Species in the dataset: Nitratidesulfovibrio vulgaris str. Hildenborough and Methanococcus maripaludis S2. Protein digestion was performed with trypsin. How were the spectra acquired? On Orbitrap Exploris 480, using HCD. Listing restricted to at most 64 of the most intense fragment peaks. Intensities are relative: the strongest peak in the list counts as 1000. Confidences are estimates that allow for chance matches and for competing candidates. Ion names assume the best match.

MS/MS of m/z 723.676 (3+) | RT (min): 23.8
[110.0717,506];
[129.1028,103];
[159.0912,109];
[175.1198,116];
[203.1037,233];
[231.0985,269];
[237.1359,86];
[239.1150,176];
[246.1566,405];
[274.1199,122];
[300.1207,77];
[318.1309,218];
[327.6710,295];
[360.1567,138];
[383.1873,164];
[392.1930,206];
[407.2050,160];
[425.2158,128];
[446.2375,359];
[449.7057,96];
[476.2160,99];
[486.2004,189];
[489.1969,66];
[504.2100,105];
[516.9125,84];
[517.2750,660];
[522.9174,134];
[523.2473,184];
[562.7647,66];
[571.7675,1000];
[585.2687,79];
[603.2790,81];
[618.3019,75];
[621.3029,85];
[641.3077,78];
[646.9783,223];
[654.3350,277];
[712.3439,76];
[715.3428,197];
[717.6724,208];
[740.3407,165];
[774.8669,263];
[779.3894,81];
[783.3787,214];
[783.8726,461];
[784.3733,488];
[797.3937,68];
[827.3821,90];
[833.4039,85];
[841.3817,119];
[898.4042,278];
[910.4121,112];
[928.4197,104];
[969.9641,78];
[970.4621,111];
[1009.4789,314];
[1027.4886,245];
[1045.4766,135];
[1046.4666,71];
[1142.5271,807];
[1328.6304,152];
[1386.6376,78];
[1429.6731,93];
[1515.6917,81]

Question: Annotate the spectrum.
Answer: imm. H 110.0717, imm. W 159.0912, y1 175.1198, a2 203.1037, b2 231.0985, int(VH) 237.1359, int(HT) 239.1150, y2 246.1566, int(SW) 274.1199, b3-H2O 300.1207, b3 318.1309, y6++ 327.6710, int(PFD) 360.1567, y7-H2O++ 383.1873, y7++ 392.1930, int(VHTS) 425.2158, y4 446.2375, y8++ 449.7057, a4 476.2160, b4-H2O 486.2004, int(PFDE) 489.1969, b4 504.2100, y5 517.2750, y10++ 571.7675, b5-H2O 585.2687, b5 603.2790, y11++ 621.3029, y17+++ 646.9783, y6 654.3350, a6 712.3439, y13++ 715.3428, parent-H2O+++ 717.6724, b6 740.3407, y14-H2O++ 774.8669, y7 783.3787, y14++ 783.8726, y14++ isotope 784.3733, y15++ 833.4039, b7 841.3817, y8 898.4042, b8-H2O 910.4121, b8 928.4197, y17++ 969.9641, y17++ isotope 970.4621, b9-H2O 1009.4789, b9 1027.4886, y9 1045.4766, y10 1142.5271, y12 1328.6304, b12 1386.6376, y13 1429.6731, b13 1515.6917

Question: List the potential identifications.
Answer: TESWVHTSVPFDEHAAEAR
Estimated probability: 99%